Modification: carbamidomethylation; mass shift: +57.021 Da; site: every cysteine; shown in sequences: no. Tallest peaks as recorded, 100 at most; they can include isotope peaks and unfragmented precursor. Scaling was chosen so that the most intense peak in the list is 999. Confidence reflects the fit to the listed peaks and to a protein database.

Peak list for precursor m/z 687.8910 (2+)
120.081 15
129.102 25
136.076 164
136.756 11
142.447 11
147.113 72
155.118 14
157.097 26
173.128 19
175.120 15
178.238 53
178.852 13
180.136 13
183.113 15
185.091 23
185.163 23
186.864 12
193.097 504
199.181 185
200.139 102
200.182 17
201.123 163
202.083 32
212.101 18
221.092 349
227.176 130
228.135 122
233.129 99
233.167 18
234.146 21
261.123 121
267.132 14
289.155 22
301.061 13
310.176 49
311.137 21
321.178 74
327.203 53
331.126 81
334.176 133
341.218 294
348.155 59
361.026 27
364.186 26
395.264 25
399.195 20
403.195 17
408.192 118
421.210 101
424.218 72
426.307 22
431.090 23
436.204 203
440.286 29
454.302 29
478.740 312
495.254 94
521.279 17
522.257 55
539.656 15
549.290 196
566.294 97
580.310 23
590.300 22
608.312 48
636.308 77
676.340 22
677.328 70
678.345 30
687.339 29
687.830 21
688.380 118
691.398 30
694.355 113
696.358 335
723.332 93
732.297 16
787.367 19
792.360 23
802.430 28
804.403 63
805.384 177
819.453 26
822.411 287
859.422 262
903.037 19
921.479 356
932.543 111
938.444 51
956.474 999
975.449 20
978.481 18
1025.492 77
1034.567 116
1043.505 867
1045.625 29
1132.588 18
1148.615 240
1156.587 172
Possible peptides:
#1 ILNLVQQAANYK (99%)
Modified residues: none | Matched intensity: 28% | Bonds covered: 10 of 11 | Source protein: NHP2-like protein 1 (LOC113497867, A0A7E5VYP9) | Location: 23-34 | Organism: Trichoplusia ni | Measured neutral mass: 1373.767 Da | Order not fixed by the main ion series: none
Labelled peaks: 147.113 -> y1 | 310.176 -> y2 | 424.218 -> y3 | 495.254 -> y4 | 566.294 -> y5 | 694.355 -> y6 | 822.411 -> y7 | 921.479 -> y8 | 1034.567 -> y9 | 1148.615 -> y10 | 227.176 -> b2 | 341.218 -> b3 | 454.302 -> b4 | 129.102 -> y1-H2O | 677.328 -> y6-NH3 | 805.384 -> y7-NH3 | 403.195 -> y7-NH3++ | 199.181 -> a2 | 426.307 -> a4 | 327.203 -> internal NLV | 440.286 -> internal LNLV | 136.076 -> imm Y | 200.182 -> a2 M+1

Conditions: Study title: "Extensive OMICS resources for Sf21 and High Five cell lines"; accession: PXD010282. The study's record names Spodoptera frugiperda and Trichoplusia ni. The sample: strain: High Five; material: cells; extract: tryptic peptides, high pH reversed-phase prefractionated; method: MaxQuant Andromeda peak list, HCD FTMS. The digestion used trypsin. Charge deconvolution was applied to those fragments whose charge was readable.